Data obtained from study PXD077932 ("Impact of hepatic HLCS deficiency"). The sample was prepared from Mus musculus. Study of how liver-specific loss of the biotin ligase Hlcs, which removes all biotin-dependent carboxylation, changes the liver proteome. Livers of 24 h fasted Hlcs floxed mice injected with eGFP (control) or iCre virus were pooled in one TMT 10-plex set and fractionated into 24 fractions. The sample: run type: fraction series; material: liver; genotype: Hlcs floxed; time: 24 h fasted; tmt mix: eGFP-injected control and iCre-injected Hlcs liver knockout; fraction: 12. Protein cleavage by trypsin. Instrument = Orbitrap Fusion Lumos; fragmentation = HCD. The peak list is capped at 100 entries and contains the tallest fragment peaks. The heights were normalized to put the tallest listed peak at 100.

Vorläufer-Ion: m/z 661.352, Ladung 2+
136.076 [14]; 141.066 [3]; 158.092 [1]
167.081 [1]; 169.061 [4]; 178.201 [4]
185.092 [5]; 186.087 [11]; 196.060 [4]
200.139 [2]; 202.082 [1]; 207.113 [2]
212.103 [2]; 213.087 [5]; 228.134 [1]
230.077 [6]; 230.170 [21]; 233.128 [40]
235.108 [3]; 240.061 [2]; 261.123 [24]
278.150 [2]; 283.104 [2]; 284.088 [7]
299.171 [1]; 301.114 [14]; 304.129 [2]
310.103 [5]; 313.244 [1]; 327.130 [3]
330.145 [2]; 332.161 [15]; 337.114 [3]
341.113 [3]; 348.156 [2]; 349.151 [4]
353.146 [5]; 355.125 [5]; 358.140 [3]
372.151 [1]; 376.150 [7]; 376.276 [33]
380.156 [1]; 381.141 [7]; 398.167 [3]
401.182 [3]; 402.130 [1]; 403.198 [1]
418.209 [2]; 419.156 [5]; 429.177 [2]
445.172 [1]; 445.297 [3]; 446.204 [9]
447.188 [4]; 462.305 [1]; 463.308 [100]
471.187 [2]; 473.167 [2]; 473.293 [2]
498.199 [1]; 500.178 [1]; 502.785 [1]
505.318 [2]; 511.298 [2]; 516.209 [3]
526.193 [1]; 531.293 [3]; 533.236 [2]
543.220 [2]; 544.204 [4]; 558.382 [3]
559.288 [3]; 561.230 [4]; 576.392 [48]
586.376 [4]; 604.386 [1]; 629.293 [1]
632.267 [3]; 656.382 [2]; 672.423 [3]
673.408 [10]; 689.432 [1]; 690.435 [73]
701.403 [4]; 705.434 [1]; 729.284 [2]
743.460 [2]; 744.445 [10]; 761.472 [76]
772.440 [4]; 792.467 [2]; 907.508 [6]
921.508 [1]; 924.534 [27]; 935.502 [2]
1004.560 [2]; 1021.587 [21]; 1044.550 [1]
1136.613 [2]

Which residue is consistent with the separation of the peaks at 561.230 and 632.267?
A difference of 71.037 is observed; it matches alanine (A), residue mass 71.037.

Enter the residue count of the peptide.
Number of residues: 10.

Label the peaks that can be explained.
376.28 -> y1 | 463.31 -> y2 | 576.39 -> y3 | 690.44 -> y4 | 761.47 -> y5 | 924.53 -> y6 | 1021.59 -> y7 | 511.30 -> y7 2+ | 1136.61 -> y8 | 186.09 -> b2 | 301.11 -> b3 | 398.17 -> b4 | 561.23 -> b5 | 632.27 -> b6 | 445.30 -> y2-H2O | 558.38 -> y3-H2O | 672.42 -> y4-H2O | 673.41 -> y4-NH3 | 743.46 -> y5-H2O | 744.45 -> y5-NH3 | 907.51 -> y6-NH3 | 1004.56 -> y7-NH3 | 502.79 -> y7-NH3 2+ | 169.06 -> b2-NH3 | 283.10 -> b3-H2O | 284.09 -> b3-NH3 | 380.16 -> b4-H2O | 381.14 -> b4-NH3 | 543.22 -> b5-H2O | 544.20 -> b5-NH3 | 729.28 -> b7-NH3 | 158.09 -> a2 | 533.24 -> a5 | 185.09 -> int(DP-CO) | 200.14 -> int(NL-CO) | 202.08 -> int(ND-CO) | 207.11 -> int(YA-CO) | 213.09 -> int(DP) | 228.13 -> int(NL) | 230.08 -> int(ND) | 233.13 -> int(PY-CO) | 235.11 -> int(YA) | 261.12 -> int(PY) | 299.17 -> int(ANL) | 327.13 -> int(NDP) | 332.16 -> int(PYA) | 349.15 -> int(YAN) | 376.15 -> int(DPY) | 446.20 -> int(PYAN) | 447.19 -> int(DPYA) | 559.29 -> int(PYANL) | 136.08 -> immonium Y | 230.17 -> whole tag

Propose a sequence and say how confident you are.
ANDPYANLSK[TMT6plex]
Reliability: almost certain

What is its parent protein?
ATP-binding cassette sub-family F member 1 (Abcf1, Q6P542), residues 238 to 247.